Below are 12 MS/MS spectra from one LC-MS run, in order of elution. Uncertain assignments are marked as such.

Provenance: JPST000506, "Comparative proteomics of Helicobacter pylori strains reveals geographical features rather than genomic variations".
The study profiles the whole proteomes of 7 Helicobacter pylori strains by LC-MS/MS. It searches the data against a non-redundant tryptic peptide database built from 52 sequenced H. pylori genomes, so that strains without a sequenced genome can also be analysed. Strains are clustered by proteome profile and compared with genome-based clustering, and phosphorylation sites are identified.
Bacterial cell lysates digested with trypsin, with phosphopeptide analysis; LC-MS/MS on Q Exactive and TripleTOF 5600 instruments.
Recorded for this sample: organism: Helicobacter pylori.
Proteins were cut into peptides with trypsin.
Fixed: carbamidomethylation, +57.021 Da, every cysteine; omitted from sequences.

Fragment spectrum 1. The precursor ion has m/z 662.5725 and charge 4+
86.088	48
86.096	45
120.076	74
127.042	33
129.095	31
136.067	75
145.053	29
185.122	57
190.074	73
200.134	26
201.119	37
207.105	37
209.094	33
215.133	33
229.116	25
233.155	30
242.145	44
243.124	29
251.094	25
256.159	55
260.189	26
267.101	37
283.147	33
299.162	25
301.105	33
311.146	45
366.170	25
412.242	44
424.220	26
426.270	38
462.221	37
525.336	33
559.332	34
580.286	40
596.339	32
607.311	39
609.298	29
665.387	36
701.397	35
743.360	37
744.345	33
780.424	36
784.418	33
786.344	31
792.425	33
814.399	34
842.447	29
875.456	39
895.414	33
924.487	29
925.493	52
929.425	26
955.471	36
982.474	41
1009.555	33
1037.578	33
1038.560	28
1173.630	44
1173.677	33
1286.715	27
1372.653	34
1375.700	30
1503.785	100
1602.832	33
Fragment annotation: 607.311 y(5) | 924.487 y(8) | 1037.578 y(9) | 1375.700 y(13) | 1503.785 y(15) | 1602.832 y(16) | 875.456 y(17) 2+ | 86.096 immonium L/I
Best match: AYNICEFFVGAGGSHLGFIQQGFK
P(correct): 90%
Share of listed intensity explained: 14% | Cleavages seen: 7 of 23

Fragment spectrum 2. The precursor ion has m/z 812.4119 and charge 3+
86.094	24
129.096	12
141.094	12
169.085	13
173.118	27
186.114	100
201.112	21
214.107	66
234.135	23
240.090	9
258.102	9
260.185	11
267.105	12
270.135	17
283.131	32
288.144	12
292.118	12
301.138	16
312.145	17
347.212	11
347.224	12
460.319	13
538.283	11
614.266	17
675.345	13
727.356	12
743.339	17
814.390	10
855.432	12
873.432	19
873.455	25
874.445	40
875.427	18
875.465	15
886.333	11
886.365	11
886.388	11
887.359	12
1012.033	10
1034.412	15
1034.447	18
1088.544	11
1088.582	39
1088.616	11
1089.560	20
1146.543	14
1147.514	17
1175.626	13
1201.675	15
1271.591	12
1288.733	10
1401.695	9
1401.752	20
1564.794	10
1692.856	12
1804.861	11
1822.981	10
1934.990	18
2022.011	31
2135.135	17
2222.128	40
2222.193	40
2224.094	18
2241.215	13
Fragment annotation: 347.224 y(3) | 460.319 y(4) | 1088.582 y(9) | 1201.675 y(10) | 1401.752 y(12) | 1564.794 y(13) | 1692.856 y(14) | 1934.990 y(16) | 2022.011 y(17) | 2135.135 y(18) | 2222.128 y(19) | 1804.861 y(15)-NH3 | 1146.543 b(10)-NH3 | 86.094 immonium L/I
Best match: NVSLSIEQYEAIHEAYQILSK
P(correct): 99%
Share of listed intensity explained: 23% | Cleavages seen: 11 of 20

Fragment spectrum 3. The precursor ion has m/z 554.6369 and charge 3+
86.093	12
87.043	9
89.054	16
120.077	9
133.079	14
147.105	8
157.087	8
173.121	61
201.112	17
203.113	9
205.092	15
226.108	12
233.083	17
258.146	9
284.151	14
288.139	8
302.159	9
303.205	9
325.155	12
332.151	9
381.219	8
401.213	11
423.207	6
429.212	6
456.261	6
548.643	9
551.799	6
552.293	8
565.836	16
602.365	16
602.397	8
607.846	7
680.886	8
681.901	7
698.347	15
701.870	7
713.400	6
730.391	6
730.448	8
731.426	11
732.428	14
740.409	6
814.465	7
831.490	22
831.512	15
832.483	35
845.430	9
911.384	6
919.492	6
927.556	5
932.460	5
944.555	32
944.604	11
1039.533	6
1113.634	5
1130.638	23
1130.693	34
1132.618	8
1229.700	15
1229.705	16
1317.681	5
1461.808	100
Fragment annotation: 602.365 y(4) | 730.448 y(5) | 831.490 y(6) | 944.555 y(7) | 1130.638 y(8) | 565.836 y(8) 2+ | 1229.705 y(9) | 680.886 y(10) 2+ | 1461.808 y(11) | 713.400 y(5)-NH3 | 814.465 y(6)-NH3 | 927.556 y(7)-NH3 | 1113.634 y(8)-NH3 | 548.643 p-H2O 3+
Best match: SLTMVWLTQWLRK
P(correct): 99%
Share of listed intensity explained: 33% | Cleavages seen: 8 of 12

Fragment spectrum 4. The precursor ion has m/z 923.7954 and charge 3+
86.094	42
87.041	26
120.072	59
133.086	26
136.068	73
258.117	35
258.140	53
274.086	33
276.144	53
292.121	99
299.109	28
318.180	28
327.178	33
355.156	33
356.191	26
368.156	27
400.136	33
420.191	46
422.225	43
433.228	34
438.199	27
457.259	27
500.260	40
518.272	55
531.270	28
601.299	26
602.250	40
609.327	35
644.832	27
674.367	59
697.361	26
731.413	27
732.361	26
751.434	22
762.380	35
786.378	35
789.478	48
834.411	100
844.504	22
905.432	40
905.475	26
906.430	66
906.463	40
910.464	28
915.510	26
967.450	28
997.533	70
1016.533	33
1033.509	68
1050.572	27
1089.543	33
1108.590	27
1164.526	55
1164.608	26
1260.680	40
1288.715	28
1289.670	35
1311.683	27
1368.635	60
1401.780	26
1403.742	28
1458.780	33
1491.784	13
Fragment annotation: 518.272 y(4) | 674.367 y(6) | 834.411 y(7) | 905.432 y(8) | 1033.509 y(9) | 1164.526 y(10) | 1368.635 y(12) | 420.191 b(3) | 609.327 b(10) 2+ | 644.832 b(11) 2+ | 1458.780 b(13) | 258.140 y(2)-H2O | 732.361 y(13)-H2O 2+ | 86.094 immonium L/I
Best match: YQQIADRITQALGFMQACGVEIEK
P(correct): 90%
Share of listed intensity explained: 29% | Cleavages seen: 11 of 23

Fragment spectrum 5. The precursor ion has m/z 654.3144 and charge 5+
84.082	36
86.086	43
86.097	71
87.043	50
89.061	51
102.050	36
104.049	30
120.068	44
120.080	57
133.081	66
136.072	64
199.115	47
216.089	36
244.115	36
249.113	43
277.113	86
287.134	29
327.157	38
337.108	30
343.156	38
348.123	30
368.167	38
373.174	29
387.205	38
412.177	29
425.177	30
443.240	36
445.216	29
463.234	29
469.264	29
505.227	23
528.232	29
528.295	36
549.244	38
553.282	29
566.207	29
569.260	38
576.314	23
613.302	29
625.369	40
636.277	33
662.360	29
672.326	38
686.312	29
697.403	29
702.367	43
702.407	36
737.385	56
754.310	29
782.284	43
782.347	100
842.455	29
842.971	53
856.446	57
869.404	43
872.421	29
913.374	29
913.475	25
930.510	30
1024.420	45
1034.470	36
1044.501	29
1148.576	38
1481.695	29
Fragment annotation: 702.407 y(6) | 930.510 y(8) | 737.385 y(12) 2+ | 842.455 y(14) 2+ | 1024.420 b(8) | 569.260 b(9) 2+ | 913.475 y(8)-NH3 | 1481.695 y(25)-H2O 2+ | 84.082 immonium K-NH3 | 86.097 immonium L/I | 120.080 immonium F
Best match: MRDYSELEIFEGNPLDKWNDIIFHASK
P(correct): 60%

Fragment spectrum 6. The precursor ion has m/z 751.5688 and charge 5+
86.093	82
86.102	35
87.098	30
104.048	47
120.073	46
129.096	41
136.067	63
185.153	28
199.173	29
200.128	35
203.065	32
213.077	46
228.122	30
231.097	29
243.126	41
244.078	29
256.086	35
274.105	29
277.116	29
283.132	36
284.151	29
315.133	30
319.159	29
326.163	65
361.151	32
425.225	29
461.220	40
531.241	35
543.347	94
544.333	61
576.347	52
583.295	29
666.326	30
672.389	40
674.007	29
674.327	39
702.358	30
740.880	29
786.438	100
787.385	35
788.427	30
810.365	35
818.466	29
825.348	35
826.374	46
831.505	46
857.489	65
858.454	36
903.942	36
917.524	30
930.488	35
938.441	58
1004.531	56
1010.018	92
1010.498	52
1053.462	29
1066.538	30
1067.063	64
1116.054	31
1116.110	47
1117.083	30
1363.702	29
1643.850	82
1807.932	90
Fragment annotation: 543.347 y(5) | 672.389 y(6) | 786.438 y(7) | 857.489 y(8) | 1004.531 y(9) | 740.880 b(13) 2+ | 1643.850 b(14) | 903.942 b(15) 2+ | 1066.538 b(18) 2+ | 1116.054 b(19) 2+ | 86.093 immonium L/I
Best match: SKFEVVAHFINHAYYPDLVMAGEMFANEPSVIK
P(correct): 90%
Share of listed intensity explained: 24% | Cleavages seen: 10 of 32

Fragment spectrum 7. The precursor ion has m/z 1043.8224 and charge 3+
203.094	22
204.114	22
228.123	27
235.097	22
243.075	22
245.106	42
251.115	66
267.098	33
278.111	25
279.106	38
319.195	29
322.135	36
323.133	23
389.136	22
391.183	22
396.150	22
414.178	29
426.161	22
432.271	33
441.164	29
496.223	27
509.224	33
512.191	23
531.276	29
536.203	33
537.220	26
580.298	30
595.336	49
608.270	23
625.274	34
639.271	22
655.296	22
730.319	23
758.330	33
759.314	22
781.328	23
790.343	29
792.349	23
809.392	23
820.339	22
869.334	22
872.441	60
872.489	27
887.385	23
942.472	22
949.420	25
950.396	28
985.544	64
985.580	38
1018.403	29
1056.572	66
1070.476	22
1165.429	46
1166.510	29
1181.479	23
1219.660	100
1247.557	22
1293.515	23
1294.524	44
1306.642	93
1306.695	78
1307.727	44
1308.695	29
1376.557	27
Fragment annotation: 319.195 y(3) | 432.271 y(4) | 595.336 y(5) | 872.441 y(7) | 985.544 y(8) | 1056.572 y(9) | 1306.642 y(11) | 536.203 b(4) | 820.339 b(6) | 1293.515 b(10) | 809.392 y(14)-NH3 2+ | 1018.403 b(8)-H2O | 1376.557 b(11)-H2O | 251.115 a(2) | 792.349 a(6) | 322.135 internal SYA
Best match: FMEQFHESEQTTTNISYAIYNYLATK
P(correct): 90%
Share of listed intensity explained: 32% | Cleavages seen: 10 of 25

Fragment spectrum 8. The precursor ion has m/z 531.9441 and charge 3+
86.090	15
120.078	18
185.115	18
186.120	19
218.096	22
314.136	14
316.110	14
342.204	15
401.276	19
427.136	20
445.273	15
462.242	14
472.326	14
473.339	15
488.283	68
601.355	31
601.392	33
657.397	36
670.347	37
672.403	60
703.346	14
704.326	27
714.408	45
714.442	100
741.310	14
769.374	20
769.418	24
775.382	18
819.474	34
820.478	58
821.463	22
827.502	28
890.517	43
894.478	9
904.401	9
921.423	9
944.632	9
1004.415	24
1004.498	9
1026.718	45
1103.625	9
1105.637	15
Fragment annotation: 488.283 y(4) | 672.403 y(6) | 819.474 y(7) | 890.517 y(8) | 1103.625 y(10) | 704.326 b(6) | 120.078 immonium F
Best match: DVFENVAFALEIAR
P(correct): 90%
Share of listed intensity explained: 24% | Cleavages seen: 5 of 13

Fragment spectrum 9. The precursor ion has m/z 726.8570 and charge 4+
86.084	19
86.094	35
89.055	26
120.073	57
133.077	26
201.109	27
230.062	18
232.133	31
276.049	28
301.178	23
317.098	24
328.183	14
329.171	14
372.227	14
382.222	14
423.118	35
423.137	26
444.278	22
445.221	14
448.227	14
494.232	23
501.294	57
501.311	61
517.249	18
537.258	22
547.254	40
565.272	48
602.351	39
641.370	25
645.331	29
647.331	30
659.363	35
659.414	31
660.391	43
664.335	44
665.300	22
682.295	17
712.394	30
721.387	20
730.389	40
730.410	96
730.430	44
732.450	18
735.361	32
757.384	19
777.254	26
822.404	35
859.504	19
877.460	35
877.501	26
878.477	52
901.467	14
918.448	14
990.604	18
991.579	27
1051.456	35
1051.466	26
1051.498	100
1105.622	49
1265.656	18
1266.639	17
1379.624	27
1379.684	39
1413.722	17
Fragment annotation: 501.311 y(5) | 602.351 y(6) | 730.430 y(8) | 877.501 y(9) | 1105.622 y(11) | 494.232 b(4) | 565.272 b(5) | 664.335 b(6) | 735.361 b(7) | 822.404 b(8) | 1051.466 b(10) | 1379.624 b(14) | 641.370 y(7)-H2O | 712.394 y(8)-H2O | 1379.684 y(27)-NH3 2+ | 547.254 b(5)-H2O | 918.448 b(9)-H2O | 517.249 b(10)-H2O 2+ | 86.094 immonium L/I
Best match: ENIHAVASNDLSGAIFCDLFAGTGIVGR
P(correct): 90%
Share of listed intensity explained: 33% | Cleavages seen: 12 of 27

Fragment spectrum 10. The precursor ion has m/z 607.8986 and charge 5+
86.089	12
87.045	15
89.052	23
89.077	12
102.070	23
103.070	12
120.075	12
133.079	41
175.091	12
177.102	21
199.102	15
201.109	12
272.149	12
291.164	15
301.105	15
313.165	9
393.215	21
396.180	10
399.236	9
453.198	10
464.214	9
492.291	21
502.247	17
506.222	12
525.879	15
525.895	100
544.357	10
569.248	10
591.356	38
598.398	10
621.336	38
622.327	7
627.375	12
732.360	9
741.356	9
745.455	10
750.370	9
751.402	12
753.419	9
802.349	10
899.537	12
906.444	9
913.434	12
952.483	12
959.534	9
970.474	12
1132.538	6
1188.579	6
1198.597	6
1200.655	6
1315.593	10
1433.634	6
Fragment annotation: 492.291 y(4) | 621.336 y(5) | 750.370 y(6) | 913.434 y(7) | 970.474 y(8) | 1433.634 y(12) | 732.360 y(6)-H2O
Best match: GLSAISLSTDTSALTAIANDYGYEEVFAR
P(correct): 30%
Runners-up: GLSALSLSTDTSALTAIANDYGYEEVFAR (confidence 30%)
Mass alone cannot separate the I and L versions.

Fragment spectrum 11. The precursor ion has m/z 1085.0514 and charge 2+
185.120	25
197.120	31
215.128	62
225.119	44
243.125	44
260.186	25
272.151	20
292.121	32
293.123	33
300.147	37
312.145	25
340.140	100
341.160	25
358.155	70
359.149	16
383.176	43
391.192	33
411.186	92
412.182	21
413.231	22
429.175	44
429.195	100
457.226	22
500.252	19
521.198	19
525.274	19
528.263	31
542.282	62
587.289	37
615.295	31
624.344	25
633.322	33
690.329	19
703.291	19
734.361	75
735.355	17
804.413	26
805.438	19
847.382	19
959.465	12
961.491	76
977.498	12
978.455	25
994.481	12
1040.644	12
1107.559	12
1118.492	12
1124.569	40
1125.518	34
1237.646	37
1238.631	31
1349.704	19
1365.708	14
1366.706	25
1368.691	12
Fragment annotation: 633.322 y(5) | 734.361 y(6) | 961.491 y(8) | 1124.569 y(9) | 1237.646 y(10) | 1365.708 y(11) | 358.155 b(3) | 429.195 b(4) | 542.282 b(5) | 804.413 b(7) | 615.295 y(5)-H2O | 411.186 b(4)-H2O
Best match: EIDALVYQLYNLTDEEIK
P(correct): 60%
Runners-up: EIDALVYQIYNLTDEEIK (confidence 30%)
Mass alone cannot separate the I and L versions.

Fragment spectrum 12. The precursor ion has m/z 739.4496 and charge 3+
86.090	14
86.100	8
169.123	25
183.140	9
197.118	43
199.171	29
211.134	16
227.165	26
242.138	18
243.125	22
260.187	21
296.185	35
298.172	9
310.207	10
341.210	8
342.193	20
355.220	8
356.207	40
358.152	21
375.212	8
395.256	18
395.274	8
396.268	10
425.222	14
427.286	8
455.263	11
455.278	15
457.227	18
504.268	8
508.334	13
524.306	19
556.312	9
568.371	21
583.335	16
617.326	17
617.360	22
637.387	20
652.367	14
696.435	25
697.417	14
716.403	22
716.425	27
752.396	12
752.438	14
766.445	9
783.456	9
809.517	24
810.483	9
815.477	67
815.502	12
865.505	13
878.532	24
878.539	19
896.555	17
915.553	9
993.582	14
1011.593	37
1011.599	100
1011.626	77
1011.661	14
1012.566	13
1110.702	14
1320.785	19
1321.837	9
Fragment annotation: 504.268 y(4) | 617.360 y(5) | 716.425 y(6) | 815.477 y(7) | 1011.599 y(9) | 455.278 b(4) | 568.371 b(5) | 696.435 b(6) | 809.517 b(7) | 896.555 b(8) | 993.582 b(9) | 878.532 b(8)-H2O
Best match: IIEVLQISPIVPVVVIEDIK
P(correct): 99%
Share of listed intensity explained: 29% | Cleavages seen: 11 of 19